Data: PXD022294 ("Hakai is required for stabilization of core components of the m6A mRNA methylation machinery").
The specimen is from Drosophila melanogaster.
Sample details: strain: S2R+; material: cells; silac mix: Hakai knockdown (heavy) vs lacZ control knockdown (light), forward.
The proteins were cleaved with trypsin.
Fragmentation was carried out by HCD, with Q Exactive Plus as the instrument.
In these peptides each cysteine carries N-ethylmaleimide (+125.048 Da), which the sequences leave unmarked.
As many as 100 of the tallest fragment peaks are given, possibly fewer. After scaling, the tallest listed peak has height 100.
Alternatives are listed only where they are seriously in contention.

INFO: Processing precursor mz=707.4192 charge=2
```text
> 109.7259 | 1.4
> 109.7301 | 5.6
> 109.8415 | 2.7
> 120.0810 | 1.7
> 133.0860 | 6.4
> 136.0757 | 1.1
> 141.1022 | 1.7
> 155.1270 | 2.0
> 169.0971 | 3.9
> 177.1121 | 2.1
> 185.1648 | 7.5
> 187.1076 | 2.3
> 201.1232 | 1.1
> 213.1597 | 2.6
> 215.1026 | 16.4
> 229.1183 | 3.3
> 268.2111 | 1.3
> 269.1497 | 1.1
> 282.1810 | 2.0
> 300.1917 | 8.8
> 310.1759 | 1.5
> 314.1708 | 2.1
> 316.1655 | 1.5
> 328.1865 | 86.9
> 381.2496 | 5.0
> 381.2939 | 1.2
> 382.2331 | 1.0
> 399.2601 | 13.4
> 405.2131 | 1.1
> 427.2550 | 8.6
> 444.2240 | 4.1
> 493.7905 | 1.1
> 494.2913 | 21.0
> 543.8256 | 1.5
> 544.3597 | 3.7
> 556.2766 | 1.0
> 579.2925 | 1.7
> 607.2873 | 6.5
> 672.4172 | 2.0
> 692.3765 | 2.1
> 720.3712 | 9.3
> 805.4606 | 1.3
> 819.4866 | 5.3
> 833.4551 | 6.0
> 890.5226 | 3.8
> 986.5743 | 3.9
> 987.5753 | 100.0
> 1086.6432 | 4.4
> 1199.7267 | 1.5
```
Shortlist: {"VDLVPAFQYLLK(+8.01)": 0.99}
PTMs: a heavy SILAC label on K12
Calculated monoisotopic mass: 1412.8159 Da
Precursor mass error: +5.6 ppm
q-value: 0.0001
Observed mass: 1412.824 Da
Order taken from the database: V1-D2
Peak labels:
ion	m/z
y8	987.5753
b3	328.1865
y8^2+	494.2913
b2	215.1026
a4	399.2601
int(PAFQYL)	720.3712
a3	300.1917
b4	427.2550
int(LV-CO)	185.1648
int(PAFQY)	607.2873
y6	819.4866
int(LVPA)	381.2496
y9	1086.6432
int(PAFQ)	444.2240
int(PA)	169.0971
y7	890.5226
y4	544.3597
int(DL)	229.1183
int(LV)	213.1597
a2	187.1076
y1	155.1270
y5	672.4172
F immonium	120.0810
int(PA-CO)	141.1022
b3-H2O	310.1759
y10	1199.7267
int(PAF)	316.1655
y9^2+	543.8256
y2	268.2111
y3	381.2939
int(QYL)	405.2131
Y immonium	136.0757
int(DL-CO)	201.1232